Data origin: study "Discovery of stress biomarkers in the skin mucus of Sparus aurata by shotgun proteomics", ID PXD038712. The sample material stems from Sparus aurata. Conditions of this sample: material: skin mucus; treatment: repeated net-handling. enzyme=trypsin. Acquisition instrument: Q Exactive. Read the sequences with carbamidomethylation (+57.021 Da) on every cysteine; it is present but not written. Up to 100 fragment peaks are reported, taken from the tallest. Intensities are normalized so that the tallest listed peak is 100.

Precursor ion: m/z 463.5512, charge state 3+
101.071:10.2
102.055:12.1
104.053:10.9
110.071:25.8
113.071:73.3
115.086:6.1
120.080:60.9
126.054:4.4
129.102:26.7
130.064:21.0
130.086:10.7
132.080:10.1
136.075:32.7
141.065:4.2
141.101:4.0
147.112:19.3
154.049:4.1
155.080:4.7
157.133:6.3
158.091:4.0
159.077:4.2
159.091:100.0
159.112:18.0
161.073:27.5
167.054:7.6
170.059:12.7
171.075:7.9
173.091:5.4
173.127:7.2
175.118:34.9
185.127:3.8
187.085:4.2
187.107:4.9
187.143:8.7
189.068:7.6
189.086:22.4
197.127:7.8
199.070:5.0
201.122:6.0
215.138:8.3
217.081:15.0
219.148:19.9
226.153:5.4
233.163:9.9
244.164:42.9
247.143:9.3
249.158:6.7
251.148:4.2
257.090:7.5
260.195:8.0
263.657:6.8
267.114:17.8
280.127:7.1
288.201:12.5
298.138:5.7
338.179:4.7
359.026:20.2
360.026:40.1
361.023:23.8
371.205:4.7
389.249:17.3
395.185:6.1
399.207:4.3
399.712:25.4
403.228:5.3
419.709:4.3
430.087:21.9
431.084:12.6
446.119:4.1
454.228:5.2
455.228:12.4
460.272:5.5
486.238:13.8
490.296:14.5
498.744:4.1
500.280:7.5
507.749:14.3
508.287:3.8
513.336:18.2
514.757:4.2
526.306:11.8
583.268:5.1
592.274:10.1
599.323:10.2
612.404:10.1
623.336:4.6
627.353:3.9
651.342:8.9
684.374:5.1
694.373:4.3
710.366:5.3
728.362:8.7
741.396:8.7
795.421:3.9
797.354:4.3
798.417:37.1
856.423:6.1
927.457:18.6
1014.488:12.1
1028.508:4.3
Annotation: 175.118 [y(1)]; 288.201 [y(2)]; 389.249 [y(3)]; 526.306 [y(4)]; 263.657 [y(4)^2+]; 627.353 [y(5)]; 684.374 [y(6)]; 741.396 [y(7)]; 371.205 [y(7)^2+]; 798.417 [y(8)]; 399.712 [y(8)^2+]; 927.457 [y(9)]; 1014.488 [y(10)]; 507.749 [y(10)^2+]; 189.068 [b(2)]; 158.091 [y(1)-NH3]; 455.228 [y(9)-H2O^2+]; 498.744 [y(10)-H2O^2+]; 592.274 [y(11)-NH3^2+]; 161.073 [a(2)]; 102.055 [imm(E)]; 104.053 [imm(M)]; 110.071 [imm(H)]; 159.091 [imm(W)]
Peptide call: GMWSEGGGTHTIR - confident, 99%
Modified residues: none
Molecular formula: C58H89N19O19S
Theoretical neutral mass: 1387.6303 Da
Precursor error: +1.1 ppm
Matched intensity: 33%
Bond coverage: 11 of 12
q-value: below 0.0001
Source protein: Staphylococcal nuclease domain-containing protein (SND1, A0A671Z3A8)
Organism: Sparus aurata
Observed mass: 1387.632 Da
Residues whose order the peaks leave open: G1-M2